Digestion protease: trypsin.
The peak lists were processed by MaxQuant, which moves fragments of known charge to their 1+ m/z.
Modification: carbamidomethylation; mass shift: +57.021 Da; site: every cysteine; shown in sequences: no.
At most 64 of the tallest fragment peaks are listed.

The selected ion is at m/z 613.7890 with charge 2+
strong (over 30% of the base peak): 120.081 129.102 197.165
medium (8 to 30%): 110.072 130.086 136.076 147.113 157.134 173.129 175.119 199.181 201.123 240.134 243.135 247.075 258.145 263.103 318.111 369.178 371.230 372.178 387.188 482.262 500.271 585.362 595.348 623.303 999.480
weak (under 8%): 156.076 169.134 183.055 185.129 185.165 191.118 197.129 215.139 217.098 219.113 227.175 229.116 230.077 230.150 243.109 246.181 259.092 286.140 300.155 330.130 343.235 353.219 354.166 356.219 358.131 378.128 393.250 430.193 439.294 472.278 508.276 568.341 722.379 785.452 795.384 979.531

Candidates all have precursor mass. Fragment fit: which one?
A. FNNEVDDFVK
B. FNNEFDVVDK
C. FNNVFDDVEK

A, that is, FNNEVDDFVK.

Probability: 99%
Peaks accounted for:
m/z 147.113: y1
m/z 246.181: y2
m/z 393.250: y3
m/z 508.276: y4
m/z 623.303: y5
m/z 722.379: y6
m/z 129.102: y1-H2O
m/z 130.086: y1-NH3
m/z 330.130: int VDD
m/z 378.128: int DDF
m/z 120.081: Imm-F